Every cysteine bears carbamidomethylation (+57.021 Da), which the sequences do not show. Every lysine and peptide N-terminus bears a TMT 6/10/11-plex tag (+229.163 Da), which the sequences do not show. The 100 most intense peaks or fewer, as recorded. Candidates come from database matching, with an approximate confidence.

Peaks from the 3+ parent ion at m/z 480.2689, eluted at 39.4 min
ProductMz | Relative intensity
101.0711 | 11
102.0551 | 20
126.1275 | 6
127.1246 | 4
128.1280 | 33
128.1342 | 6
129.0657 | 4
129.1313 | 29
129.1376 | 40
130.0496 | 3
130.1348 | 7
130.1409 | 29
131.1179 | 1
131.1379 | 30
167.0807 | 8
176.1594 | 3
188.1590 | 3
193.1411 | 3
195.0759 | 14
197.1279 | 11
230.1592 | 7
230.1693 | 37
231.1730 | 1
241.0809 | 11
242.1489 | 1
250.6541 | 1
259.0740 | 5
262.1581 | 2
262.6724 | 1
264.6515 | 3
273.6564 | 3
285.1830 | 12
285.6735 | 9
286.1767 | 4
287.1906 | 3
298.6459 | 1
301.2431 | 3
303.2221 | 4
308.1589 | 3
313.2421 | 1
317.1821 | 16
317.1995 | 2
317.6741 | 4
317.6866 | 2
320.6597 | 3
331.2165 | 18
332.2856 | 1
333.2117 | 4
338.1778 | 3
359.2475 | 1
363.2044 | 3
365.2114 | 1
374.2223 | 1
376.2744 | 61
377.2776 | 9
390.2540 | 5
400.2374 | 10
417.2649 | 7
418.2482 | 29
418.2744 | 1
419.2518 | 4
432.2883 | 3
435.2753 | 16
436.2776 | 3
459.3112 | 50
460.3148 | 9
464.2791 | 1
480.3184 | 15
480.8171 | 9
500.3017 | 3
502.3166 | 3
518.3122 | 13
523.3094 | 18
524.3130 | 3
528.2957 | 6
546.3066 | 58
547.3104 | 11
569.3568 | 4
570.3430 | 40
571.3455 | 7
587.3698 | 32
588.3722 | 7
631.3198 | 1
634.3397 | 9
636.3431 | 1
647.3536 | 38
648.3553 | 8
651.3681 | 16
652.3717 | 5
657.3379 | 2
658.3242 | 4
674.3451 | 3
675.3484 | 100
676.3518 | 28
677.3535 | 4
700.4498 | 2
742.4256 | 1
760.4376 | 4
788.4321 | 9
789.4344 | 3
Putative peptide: TSQEIQM(+15.99)K (low, 50%); or TSQELQM(+15.99)K (low, 50%)
Observed mass: 1437.785 Da
Explained peaks (best match):
ion	m/z
y1	376.2744
y2	523.3094
y2++	262.1581
y3	651.3681
b1	331.2165
b2	418.2482
b3	546.3066
b4	675.3484
b5	788.4321
y1-NH3	359.2475
y2-CH4SO	459.3112
y2-CH4SO++	230.1592
y3-CH4SO	587.3698
y3-NH3	634.3397
y3-NH3++	317.6741
y4-CH4SO	700.4498
b2-H2O	400.2374
b3-H2O	528.2957
b4-H2O	657.3379
b4-NH3	658.3242
a1	303.2221
a2	390.2540
a3	518.3122
a4	647.3536
a5	760.4376
int. IQ	242.1489
Q immonium	101.0711
E immonium	102.0551
tag ion	230.1693
reporter ion	126.1275
reporter ion	127.1246
reporter ion	128.1280
reporter ion	128.1342
reporter ion	129.1313
reporter ion	129.1376
reporter ion	130.1348
reporter ion	130.1409
reporter ion	131.1379
tag ion 13C	231.1730
y1 13C	377.2776
b2 13C	419.2518
y2-CH4SO 13C	460.3148
y2 13C	524.3130
b3 13C	547.3104
y3-CH4SO 13C	588.3722
a4 13C	648.3553
y3 13C	652.3717
b4 13C	676.3518
b4 13C2	677.3535
b5 13C	789.4344

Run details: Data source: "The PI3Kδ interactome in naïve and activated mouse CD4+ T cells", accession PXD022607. The sample analysed here came from Mus musculus. Recorded for this sample: material: CD4+ T cell blasts; extract: streptavidin affinity purification; mixed: p110δ-AviTag vs control pull-down, unstimulated vs TCR-stimulated. Digestion protease: trypsin. The mass spectrometer used was Q Exactive Plus, with HCD as the fragmentation method.